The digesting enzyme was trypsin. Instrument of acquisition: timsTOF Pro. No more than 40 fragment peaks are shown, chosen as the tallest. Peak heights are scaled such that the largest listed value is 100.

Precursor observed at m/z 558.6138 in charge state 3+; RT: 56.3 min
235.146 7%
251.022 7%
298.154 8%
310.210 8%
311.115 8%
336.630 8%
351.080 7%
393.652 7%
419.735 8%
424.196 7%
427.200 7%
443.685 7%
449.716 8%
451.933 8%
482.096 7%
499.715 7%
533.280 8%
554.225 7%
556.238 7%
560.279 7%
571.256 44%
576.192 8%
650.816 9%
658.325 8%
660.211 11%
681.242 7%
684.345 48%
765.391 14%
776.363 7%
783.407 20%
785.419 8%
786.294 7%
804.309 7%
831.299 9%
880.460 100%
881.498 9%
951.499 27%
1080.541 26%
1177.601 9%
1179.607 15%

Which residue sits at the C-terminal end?
R, arginine.

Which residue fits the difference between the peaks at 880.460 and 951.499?
The residue mass of alanine (A) is 71.037, which matches the gap of 71.039.

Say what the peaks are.
235.146 -> a2; 310.210 -> PVI internal; 427.200 -> y3; 554.225 -> y5-NH3; 571.256 -> y5; 684.345 -> y6; 765.391 -> y7-H2O; 776.363 -> b7-H2O; 783.407 -> y7; 880.460 -> y8; 951.499 -> y9; 1080.541 -> y10; 1177.601 -> y11

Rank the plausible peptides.
VYSFPEAPVISGHDR (confidence 0.99)

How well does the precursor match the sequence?
The error is -0.8 ppm relative to the theoretical m/z of 558.6142.

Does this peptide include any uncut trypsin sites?
Zero.

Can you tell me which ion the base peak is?
The ion at m/z 880.460 is y8, corresponding to the last 8 residues (PVISGHDR), charge 1+.

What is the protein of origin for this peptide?
Vascular cell adhesion molecule 1b (A0A8C7S937, Oncorhynchus mykiss), residues 105 to 119; number of other genes with the same peptide: 3.